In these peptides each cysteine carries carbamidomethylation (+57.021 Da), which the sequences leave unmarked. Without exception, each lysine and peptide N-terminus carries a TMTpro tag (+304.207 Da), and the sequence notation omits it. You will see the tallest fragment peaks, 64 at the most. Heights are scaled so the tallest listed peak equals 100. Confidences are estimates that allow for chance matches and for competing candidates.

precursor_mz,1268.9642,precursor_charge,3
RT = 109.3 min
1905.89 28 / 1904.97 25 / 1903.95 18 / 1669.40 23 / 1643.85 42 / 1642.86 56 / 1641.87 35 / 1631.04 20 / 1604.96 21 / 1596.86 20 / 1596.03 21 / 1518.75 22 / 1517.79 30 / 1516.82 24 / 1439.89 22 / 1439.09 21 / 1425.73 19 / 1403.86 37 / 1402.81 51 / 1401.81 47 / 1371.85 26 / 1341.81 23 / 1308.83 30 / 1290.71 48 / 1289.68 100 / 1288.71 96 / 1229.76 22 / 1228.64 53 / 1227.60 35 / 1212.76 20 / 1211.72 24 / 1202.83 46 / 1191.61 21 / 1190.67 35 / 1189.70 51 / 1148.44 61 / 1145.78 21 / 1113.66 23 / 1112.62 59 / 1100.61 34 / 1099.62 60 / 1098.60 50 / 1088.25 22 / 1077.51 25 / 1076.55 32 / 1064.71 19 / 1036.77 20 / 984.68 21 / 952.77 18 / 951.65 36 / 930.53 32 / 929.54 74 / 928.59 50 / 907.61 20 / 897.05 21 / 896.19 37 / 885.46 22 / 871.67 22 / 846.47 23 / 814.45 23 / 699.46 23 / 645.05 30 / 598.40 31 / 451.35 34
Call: SPEEVTELVLDNCLCVN(deam)GEIEGLN(deam)DTFK
Est. probability: 85%
Not ruled out: SPEEVTELVLDN(deam)CLCVN(deam)GEIEGLNDTFK, probability 5%
Modified residues: deamidation on N17 and deamidation on N24
Chemical formula: C151[13C]14H264N34[15N]4O59S2
Mass error: +2.3 ppm
Share of listed intensity explained: 55%
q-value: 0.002
Protein match: Acidic leucine-rich nuclear phosphoprotein 32 family member E (ANP32E, Q9BTT0)
Location: 15-42
Protein's organism: Homo sapiens
Measured neutral mass: 3803.871 Da
Peak labels (best match):
| m/z | ion |
|---|---|
| 1288.71 | b9 |
| 929.54 | y5 |
| 1099.62 | y7 |
| 1642.86 | y12 |
| 1228.64 | y8 |
| 1402.81 | b10 iso1 |
| 1189.70 | b8 |
| 1401.81 | b10 |
| 1202.83 | y18^2 |
| 1643.85 | y12 iso1 |
| 951.65 | y14^2 |
| 1190.67 | b8 iso1 |
| 451.35 | y1 |
| 1100.61 | y7 iso1 |
| 1076.55 | b7 |
| 930.53 | y5 iso1 |
| 598.40 | y2 |
| 1308.83 | y20^2 |
| 645.05 | b9^2 |
| 1904.97 | b14 iso1 |
| 1077.51 | b7 iso1 |
| 1211.72 | y8-NH3 |
| 1516.82 | b11 |
| 1341.81 | y9 |
| 846.47 | b5 |
| 814.45 | y4 |
| 699.46 | y3 |
| 871.67 | y13^2 |
| 1229.76 | y8 iso1 |
| 1088.25 | y16^2 |
| 1439.09 | b23^2 |
| 1212.76 | y8-NH3 iso1 |
| 1903.95 | b14 |

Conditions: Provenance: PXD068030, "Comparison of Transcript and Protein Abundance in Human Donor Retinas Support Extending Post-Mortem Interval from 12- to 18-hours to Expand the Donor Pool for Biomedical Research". The material is from Homo sapiens. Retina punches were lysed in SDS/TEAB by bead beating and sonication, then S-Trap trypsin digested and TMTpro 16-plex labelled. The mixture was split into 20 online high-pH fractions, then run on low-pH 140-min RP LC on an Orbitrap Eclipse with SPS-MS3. Protease for the digest: trypsin. Measured on Orbitrap Eclipse (CID). Low-resolution MS/MS; allow 0.5 m/z on fragment masses.